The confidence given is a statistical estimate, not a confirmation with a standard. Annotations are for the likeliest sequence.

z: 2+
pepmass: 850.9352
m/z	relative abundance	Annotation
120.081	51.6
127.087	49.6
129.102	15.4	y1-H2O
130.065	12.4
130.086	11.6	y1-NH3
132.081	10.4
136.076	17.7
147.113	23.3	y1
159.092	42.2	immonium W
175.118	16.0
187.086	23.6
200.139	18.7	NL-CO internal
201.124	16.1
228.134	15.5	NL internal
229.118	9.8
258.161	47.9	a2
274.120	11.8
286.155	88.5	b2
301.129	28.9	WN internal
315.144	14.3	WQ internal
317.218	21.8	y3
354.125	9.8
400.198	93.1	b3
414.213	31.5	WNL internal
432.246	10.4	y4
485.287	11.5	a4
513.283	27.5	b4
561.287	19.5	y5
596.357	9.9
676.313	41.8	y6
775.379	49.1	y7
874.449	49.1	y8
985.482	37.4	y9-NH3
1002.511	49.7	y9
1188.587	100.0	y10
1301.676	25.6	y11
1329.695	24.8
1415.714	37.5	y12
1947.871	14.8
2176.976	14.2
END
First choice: VWNLWQVVDEDGLK (prob. 99%)
Formula: C79H117N19O23
Theoretical neutral mass: 1699.8570 Da
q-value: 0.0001
Source protein: Uncharacterized protein isoform X1 (LOC100537277, A0AC58HZS9)
Organism: Danio rerio
Neutral mass: 1699.856 Da
Residues the ladder does not order: V1-W2, G12-L13

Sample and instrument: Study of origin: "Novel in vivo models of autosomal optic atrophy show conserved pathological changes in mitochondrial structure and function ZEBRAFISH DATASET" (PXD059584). The sample was prepared from Danio rerio. The study tests how loss of Opa1, the gene behind autosomal optic atrophy, affects mitochondrial proteins in vivo, using zebrafish opa1 crispant larvae. Heads of opa1 crispant and buffer-injected control larvae at about 123 hours post fertilisation were compared by label-free proteomics. Conditions of this sample: material: larval heads. Enzyme used for proteolysis: trypsin. The measurements were made on Q Exactive. Fragment m/z values are singly charged equivalents where a charge could be assigned, and as recorded otherwise.